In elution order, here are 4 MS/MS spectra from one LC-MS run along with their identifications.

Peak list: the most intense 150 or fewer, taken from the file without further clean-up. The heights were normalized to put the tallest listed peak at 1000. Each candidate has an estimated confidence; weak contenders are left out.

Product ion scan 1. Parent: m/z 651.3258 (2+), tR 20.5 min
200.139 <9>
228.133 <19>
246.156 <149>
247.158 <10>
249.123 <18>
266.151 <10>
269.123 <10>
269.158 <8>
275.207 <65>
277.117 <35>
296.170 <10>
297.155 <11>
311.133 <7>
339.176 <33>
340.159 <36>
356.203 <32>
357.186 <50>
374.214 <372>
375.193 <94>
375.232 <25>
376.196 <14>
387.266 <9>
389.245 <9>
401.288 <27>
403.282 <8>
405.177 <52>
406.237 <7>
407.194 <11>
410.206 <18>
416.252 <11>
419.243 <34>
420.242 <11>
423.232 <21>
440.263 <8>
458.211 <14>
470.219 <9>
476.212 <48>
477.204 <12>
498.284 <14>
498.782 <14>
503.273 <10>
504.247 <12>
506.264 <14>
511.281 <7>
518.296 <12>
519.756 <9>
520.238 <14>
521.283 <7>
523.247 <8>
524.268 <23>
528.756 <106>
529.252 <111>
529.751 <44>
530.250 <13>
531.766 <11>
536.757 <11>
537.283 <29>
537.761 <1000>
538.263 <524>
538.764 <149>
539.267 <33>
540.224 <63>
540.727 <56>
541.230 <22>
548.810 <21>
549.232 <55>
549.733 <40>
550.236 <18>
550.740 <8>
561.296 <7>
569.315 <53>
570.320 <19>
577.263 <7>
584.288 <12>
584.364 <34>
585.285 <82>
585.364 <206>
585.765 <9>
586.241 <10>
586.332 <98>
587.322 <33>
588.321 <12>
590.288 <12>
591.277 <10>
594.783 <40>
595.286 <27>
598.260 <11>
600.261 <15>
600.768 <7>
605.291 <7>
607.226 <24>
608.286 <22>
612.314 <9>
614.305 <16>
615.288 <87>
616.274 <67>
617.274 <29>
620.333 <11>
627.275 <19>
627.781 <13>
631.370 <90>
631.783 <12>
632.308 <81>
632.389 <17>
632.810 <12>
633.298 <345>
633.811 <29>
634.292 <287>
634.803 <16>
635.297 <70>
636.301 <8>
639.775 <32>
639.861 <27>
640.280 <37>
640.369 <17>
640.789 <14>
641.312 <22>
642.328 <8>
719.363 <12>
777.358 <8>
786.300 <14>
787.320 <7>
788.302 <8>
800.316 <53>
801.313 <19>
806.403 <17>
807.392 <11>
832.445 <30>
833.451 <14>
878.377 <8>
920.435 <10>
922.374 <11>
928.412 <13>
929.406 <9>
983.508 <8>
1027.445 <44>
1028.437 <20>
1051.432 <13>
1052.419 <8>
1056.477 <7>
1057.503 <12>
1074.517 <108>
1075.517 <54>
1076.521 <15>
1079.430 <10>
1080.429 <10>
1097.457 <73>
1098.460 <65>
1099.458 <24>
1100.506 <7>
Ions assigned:
275.207	y2
561.296	y5
719.363	y7
806.403	y8
920.435	y9
1074.517	y11
537.761	y11²⁺
594.783	y12²⁺
228.133	b2
1027.445	b11
1057.503	y11-NH3
528.756	y11-H2O²⁺
529.252	y11-NH3²⁺
200.139	a2
642.328	precursor-H2O²⁺
269.123	int. NPG
529.751	y11-NH3²⁺ isotope
530.250	y11-NH3²⁺ 2nd isotope
538.263	y11²⁺ isotope
538.764	y11²⁺ 2nd isotope
539.267	y11²⁺ 3rd isotope
595.286	y12²⁺ isotope
1075.517	y11 isotope
1076.521	y11 2nd isotope
Potential peptides:
#1 LNPGNSGTGNDKK [0.90]
Modifications: none
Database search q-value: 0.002

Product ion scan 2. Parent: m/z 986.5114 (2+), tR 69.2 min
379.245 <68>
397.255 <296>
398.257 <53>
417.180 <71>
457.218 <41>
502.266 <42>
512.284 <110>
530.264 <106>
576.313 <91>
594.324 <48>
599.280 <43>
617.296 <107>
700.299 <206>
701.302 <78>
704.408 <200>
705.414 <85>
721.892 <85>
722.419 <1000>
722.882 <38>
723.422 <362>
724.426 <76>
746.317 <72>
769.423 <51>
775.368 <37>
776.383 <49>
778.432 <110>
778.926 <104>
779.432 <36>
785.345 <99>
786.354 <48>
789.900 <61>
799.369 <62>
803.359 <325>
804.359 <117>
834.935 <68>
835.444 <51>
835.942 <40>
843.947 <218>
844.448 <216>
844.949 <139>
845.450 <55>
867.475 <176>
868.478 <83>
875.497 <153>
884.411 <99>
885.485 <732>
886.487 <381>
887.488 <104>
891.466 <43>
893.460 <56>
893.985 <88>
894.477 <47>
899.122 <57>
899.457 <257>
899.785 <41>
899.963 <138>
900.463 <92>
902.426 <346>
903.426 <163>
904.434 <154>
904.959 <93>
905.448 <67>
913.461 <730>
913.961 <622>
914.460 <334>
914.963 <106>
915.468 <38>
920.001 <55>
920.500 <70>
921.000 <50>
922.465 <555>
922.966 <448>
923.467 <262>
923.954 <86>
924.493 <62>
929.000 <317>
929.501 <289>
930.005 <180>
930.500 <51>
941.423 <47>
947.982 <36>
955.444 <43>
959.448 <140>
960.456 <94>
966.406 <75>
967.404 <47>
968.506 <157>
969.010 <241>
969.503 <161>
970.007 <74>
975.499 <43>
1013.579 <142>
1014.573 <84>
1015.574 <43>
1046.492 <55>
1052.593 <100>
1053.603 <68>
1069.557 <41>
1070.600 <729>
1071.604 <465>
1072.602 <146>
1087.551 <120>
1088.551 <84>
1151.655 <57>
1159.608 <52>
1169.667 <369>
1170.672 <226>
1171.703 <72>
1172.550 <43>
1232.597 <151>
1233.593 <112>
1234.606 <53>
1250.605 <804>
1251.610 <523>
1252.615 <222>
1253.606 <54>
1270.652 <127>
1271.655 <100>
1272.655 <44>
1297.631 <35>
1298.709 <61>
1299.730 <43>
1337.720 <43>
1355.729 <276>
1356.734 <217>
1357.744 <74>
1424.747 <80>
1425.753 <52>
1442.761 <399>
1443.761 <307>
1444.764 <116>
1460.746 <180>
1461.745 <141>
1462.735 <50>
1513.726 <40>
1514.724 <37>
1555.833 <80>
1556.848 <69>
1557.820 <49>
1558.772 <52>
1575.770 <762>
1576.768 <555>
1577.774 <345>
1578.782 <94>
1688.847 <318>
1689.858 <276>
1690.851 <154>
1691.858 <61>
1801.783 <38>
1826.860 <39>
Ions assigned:
397.255	y3
512.284	y4
722.419	y6
885.485	y7
1013.579	y8
1070.600	y9
1169.667	y10
1298.709	y11
1355.729	y12
1442.761	y13
721.892	y13²⁺
778.432	y14²⁺
843.947	y15²⁺
929.000	y17²⁺
417.180	b4
530.264	b5
617.296	b6
803.359	b8
902.426	b9
959.448	b10
1087.551	b11
1250.605	b12
1460.746	b14
1575.770	b15
1688.847	b16
913.461	b17²⁺
379.245	y3-H2O
704.408	y6-H2O
867.475	y7-H2O
1052.593	y9-H2O
1151.655	y10-H2O
1337.720	y12-H2O
1424.747	y13-H2O
769.423	y14-H2O²⁺
834.935	y15-H2O²⁺
920.001	y17-H2O²⁺
599.280	b6-H2O
785.345	b8-H2O
884.411	b9-H2O
1232.597	b12-H2O
502.266	a5
775.368	a8
576.313	int. PIDLH
398.257	y3 isotope
705.414	y6-H2O isotope
723.422	y6 isotope
724.426	y6 2nd isotope
786.354	b8-H2O isotope
804.359	b8 isotope
844.448	y15²⁺ isotope
844.949	y15²⁺ 2nd isotope
845.450	y15²⁺ 3rd isotope
868.478	y7-H2O isotope
886.487	y7 isotope
887.488	y7 2nd isotope
903.426	b9 isotope
904.434	b9 2nd isotope
913.961	b17²⁺ isotope
914.460	b17²⁺ 2nd isotope
914.963	b17²⁺ 3rd isotope
920.500	y17-H2O²⁺ isotope
921.000	y17-H2O²⁺ 2nd isotope
929.501	y17²⁺ isotope
930.005	y17²⁺ 2nd isotope
930.500	y17²⁺ 3rd isotope
960.456	b10 isotope
1014.573	y8 isotope
1015.574	y8 2nd isotope
1053.603	y9-H2O isotope
1071.604	y9 isotope
1072.602	y9 2nd isotope
1088.551	b11 isotope
1170.672	y10 isotope
1233.593	b12-H2O isotope
1234.606	b12-H2O 2nd isotope
1251.610	b12 isotope
1252.615	b12 2nd isotope
1356.734	y12 isotope
1357.744	y12 2nd isotope
1425.753	y13-H2O isotope
1443.761	y13 isotope
1444.764	y13 2nd isotope
1461.745	b14 isotope
1576.768	b15 isotope
1577.774	b15 2nd isotope
1578.782	b15 3rd isotope
1689.858	b16 isotope
1690.851	b16 2nd isotope
1691.858	b16 3rd isotope
Potential peptides:
#1 DAVMLSGEVGKYPIDLHK [0.99]
Modifications: none
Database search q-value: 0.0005

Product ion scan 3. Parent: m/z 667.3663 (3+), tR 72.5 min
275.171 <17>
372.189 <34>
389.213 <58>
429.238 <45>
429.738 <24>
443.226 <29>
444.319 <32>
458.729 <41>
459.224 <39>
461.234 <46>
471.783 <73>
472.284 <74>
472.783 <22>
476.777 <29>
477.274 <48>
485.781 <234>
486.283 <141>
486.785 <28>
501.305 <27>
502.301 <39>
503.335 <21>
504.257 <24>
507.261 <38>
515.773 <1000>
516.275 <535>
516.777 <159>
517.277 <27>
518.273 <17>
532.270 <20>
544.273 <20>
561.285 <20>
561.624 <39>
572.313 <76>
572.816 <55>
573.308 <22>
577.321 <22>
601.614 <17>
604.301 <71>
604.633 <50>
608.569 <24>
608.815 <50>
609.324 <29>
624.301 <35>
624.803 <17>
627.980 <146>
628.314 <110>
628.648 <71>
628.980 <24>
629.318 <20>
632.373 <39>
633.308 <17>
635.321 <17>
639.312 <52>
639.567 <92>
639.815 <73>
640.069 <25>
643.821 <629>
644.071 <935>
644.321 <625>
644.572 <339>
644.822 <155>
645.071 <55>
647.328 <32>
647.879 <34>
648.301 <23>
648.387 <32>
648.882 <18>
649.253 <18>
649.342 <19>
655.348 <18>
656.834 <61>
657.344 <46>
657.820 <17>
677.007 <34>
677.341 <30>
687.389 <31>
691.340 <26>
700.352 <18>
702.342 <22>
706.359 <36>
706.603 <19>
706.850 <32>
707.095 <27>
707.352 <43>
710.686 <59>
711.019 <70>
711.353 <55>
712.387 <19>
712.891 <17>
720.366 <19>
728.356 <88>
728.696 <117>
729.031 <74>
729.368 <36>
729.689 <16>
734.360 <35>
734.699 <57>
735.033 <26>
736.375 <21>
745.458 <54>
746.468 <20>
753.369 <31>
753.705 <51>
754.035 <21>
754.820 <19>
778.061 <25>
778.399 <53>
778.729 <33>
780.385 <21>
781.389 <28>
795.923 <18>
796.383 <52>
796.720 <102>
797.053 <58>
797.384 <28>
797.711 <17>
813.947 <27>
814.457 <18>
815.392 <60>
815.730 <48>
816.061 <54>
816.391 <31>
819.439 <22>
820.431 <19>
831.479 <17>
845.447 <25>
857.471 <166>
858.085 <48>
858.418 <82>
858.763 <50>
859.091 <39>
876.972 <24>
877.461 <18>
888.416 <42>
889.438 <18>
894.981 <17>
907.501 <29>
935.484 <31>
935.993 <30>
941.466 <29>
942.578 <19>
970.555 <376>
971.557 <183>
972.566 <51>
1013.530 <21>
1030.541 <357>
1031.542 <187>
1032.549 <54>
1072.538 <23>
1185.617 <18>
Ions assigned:
577.321	y5
706.359	y6
819.439	y7
1030.541	y9
515.773	y9²⁺
572.313	y10²⁺
907.501	y16²⁺
657.344	b6
857.471	b8
429.238	b8²⁺
970.555	b9
485.781	b9²⁺
647.879	b12²⁺
712.387	b13²⁺
820.431	b15²⁺
472.284	y4-H2O
458.729	y8-NH3²⁺
1013.530	y9-NH3
507.261	y9-NH3²⁺
476.777	b9-H2O²⁺
477.274	b9-NH3²⁺
372.189	int. ENK
429.738	b8²⁺ isotope
486.283	b9²⁺ isotope
486.785	b9²⁺ 2nd isotope
516.275	y9²⁺ isotope
516.777	y9²⁺ 2nd isotope
517.277	y9²⁺ 3rd isotope
572.816	y10²⁺ isotope
712.891	b13²⁺ isotope
971.557	b9 isotope
972.566	b9 2nd isotope
1031.542	y9 isotope
1032.549	y9 2nd isotope
Potential peptides:
#1 VSENKVSIIPNLESETLK [0.90]
Modifications: none
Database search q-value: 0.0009

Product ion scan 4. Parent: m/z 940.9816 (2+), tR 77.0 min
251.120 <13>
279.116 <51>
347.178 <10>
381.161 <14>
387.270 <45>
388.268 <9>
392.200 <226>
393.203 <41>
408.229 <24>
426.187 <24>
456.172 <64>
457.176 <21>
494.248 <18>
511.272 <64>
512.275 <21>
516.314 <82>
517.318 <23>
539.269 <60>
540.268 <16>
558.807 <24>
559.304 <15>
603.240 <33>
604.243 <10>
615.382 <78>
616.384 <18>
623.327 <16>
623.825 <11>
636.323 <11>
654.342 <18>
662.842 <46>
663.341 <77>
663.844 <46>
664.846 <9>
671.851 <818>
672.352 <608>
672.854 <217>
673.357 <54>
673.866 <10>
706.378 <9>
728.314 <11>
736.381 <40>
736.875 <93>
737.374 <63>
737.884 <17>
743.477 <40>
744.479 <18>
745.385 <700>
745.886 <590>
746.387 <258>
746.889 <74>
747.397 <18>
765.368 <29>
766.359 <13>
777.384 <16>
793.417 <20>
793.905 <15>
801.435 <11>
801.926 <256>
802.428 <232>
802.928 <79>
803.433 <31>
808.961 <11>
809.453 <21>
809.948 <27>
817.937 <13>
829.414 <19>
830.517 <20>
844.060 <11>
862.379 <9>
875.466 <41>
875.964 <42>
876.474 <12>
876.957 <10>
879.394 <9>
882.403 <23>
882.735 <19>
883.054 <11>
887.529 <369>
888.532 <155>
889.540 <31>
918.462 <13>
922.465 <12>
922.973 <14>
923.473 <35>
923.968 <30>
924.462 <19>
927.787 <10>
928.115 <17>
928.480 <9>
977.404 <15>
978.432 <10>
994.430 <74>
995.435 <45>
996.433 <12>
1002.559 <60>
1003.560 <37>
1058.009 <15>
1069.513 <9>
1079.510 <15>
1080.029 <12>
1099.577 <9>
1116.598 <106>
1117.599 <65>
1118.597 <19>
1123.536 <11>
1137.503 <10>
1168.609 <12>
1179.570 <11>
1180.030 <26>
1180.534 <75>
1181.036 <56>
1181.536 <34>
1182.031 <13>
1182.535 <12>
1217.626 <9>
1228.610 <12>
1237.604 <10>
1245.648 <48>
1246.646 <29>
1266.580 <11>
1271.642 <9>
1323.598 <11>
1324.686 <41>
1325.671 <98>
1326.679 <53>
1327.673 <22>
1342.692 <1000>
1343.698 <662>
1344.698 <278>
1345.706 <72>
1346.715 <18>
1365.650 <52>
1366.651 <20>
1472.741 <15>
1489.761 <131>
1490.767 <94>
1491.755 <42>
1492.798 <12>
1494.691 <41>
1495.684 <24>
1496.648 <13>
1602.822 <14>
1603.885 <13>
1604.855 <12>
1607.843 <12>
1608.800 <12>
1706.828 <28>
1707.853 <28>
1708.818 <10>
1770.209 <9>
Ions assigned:
387.270	y3
516.314	y4
615.382	y5
743.477	y6
887.529	y8
1002.559	y9
1116.598	y10
558.807	y10²⁺
1245.648	y11
623.327	y11²⁺
1342.692	y12
671.851	y12²⁺
1489.761	y13
745.385	y13²⁺
801.926	y14²⁺
875.466	y15²⁺
279.116	b2
392.200	b3
539.269	b4
636.323	b5
765.368	b6
994.430	b8
1266.580	b11
1365.650	b12
1494.691	b13
1706.828	b15
1099.577	y10-NH3
1228.610	y11-NH3
1324.686	y12-H2O
1325.671	y12-NH3
662.842	y12-H2O²⁺
663.341	y12-NH3²⁺
1472.741	y13-NH3
736.381	y13-H2O²⁺
736.875	y13-NH3²⁺
793.417	y14-NH3²⁺
862.379	b7-NH3
977.404	b8-NH3
251.120	a2
511.272	a4
408.229	int. FIF
456.172	int. PEND
393.203	b3 isotope
457.176	int. PEND isotope
512.275	a4 isotope
517.318	y4 isotope
540.268	b4 isotope
559.304	y10²⁺ isotope
616.384	y5 isotope
623.825	y11²⁺ isotope
663.844	y12-NH3²⁺ isotope
672.352	y12²⁺ isotope
672.854	y12²⁺ 2nd isotope
673.357	y12²⁺ 3rd isotope
737.374	y13-NH3²⁺ isotope
744.479	y6 isotope
745.886	y13²⁺ isotope
746.387	y13²⁺ 2nd isotope
746.889	y13²⁺ 3rd isotope
802.428	y14²⁺ isotope
802.928	y14²⁺ 2nd isotope
803.433	y14²⁺ 3rd isotope
875.964	y15²⁺ isotope
888.532	y8 isotope
889.540	y8 2nd isotope
995.435	b8 isotope
996.433	b8 2nd isotope
1003.560	y9 isotope
1117.599	y10 isotope
1118.597	y10 2nd isotope
1246.646	y11 isotope
1326.679	y12-NH3 isotope
1327.673	y12-NH3 2nd isotope
1343.698	y12 isotope
1344.698	y12 2nd isotope
1345.706	y12 3rd isotope
1366.651	b12 isotope
1490.767	y13 isotope
1495.684	b13 isotope
Potential peptides:
#1 MFIFPENDGSKVEIVR [0.99]
Modifications: none
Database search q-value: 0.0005

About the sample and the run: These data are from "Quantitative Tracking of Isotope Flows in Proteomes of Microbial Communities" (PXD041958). The study develops a proteomic stable isotope probing method that identifies and quantifies 15N incorporation into thousands of proteins from microbial community samples. It was validated with acid mine drainage biofilm standards of known 15N enrichment and then used to follow 15N flow from established into regrowing biofilms over time. These runs are repeat injections of one dynamic SIP sample at the first time point. Recorded for this sample: organism: acid mine drainage microbial community; material: biofilm; time: time point 0; setting: laboratory bioreactor, 40 °C, aerobic. The peptides come from proteins digested with trypsin. Tandem mass spectra were obtained on LTQ Orbitrap Velos by means of CID fragmentation.